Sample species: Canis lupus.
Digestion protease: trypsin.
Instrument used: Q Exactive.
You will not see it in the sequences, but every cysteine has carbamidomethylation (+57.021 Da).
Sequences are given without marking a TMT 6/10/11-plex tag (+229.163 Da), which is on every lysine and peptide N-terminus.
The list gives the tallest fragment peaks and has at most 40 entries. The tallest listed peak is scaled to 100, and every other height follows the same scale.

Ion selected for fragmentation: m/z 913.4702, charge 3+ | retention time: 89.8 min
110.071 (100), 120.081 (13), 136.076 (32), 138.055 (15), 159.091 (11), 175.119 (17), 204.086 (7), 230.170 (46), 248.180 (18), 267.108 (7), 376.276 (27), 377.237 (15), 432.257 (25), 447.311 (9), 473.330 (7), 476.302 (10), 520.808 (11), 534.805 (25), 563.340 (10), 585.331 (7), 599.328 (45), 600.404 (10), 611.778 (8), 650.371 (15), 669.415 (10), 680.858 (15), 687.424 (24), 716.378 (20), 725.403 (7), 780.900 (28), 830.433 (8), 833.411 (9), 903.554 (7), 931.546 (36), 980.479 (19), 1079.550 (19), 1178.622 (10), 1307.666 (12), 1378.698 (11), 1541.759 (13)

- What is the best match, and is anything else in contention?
  1. SLGISPFHEYAEVVFTANDSGLR (99%)

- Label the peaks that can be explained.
  175.12 [y1 +R]; 432.26 [y4 +SGL]; 833.41 [y8]; 980.48 [y9 +F]; 1079.55 [y10 +V]; 1178.62 [y11 +V]; 1307.67 [y12 +E]; 1378.70 [y13 +A]; 1541.76 [y14 +Y]; 687.42 [b5]; 931.55 [b7 +PF]; 534.81 [b8(2+) +H]; 599.33 [b9(2+) +E]; 680.86 [b10(2+) +Y]; 716.38 [b11(2+) +A]; 780.90 [b12(2+) +E]; 830.43 [b13(2+) +V]; 669.42 [b5-18]; 903.55 [a7]; 267.11 [int(HE)]; 110.07 [immonium H]; 120.08 [immonium F]; 136.08 [immonium Y]; 230.17 [cleaved tag]

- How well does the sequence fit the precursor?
  By calculation the m/z is 913.4711, which means an error of -1.0 ppm.

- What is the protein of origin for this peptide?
  Transthyretin (TTR, A0A8C0YWX6), residues 101 to 123.